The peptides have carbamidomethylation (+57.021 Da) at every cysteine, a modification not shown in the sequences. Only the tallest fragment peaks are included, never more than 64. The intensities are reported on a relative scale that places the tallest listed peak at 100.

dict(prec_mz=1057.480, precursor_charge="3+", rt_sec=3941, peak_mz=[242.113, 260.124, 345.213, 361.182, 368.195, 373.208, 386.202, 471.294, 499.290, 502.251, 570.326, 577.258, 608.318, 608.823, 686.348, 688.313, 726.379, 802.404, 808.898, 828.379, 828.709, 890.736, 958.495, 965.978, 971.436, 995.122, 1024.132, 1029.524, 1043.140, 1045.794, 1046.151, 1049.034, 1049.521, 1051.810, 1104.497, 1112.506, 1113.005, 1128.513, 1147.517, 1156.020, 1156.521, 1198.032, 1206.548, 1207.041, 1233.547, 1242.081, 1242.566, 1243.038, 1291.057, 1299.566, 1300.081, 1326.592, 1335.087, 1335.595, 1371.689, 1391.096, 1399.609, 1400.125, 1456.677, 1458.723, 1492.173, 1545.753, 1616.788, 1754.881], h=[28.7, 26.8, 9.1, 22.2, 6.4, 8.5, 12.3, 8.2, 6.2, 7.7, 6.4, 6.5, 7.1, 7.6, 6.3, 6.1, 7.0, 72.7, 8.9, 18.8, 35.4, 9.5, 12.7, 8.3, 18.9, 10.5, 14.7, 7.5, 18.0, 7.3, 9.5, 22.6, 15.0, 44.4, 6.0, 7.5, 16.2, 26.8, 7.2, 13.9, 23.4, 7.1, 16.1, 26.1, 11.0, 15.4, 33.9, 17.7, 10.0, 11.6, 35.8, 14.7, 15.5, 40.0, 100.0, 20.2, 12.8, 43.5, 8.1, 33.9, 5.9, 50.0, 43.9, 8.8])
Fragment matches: y9++ at 608.32, y19++ at 1112.51, y20++ +S at 1156.02, y21++ +T at 1206.55, y22++ +A at 1242.08, y23++ +D at 1299.57, y24++ +A at 1335.09, y25++ +E at 1399.61, b3+ +TSA at 260.12, b4+ +I at 373.21, b5+ +E at 502.25, b7+ +AD at 688.31, y11-NH3+ at 1456.68, y20-NH3++ at 1147.52, y21-NH3++ at 1198.03, y22-NH3++ at 1233.55, y23-NH3++ at 1291.06, y24-NH3++ at 1326.59, y25-NH3++ at 1391.10, b3-H2O+ at 242.11, a4+ at 345.21, precursor-NH3+++ at 1051.81, y9++ iso1 at 608.82, y19++ iso1 at 1113.01, y20++ iso1 at 1156.52, y21++ iso1 at 1207.04, y24++ iso1 at 1335.60
Peptide: TSAIEADATSGSGSTTMEEEQRQQSERQR (90%)
Modifications: none; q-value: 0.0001; Protein: Uncharacterized protein (C3747_146g35, A0A2V2W7M5); Protein positions: 420-448; Species: Trypanosoma cruzi; Neutral mass: 3169.418 Da
Likely co-fragmented peptide: LANSLASSPSGTAGVPKTDGER, 2+, precursor 1058.04. Ions: y3+ at 361.18, b4+ at 386.20, b5+ at 499.29, b6+ at 570.33, y5+ at 577.26, y7+ at 802.40, y9+ at 958.50, y10+ at 1029.52, y14+ at 1371.69, y15+ at 1458.72, y16+ at 1545.75, y17+ at 1616.79, b19+ at 1754.88

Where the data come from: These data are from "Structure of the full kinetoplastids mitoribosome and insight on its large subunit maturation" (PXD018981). Species listed for the study: Leishmania tarentolae and Trypanosoma cruzi cruzi. enzyme=trypsin. Source instrument: Q Exactive.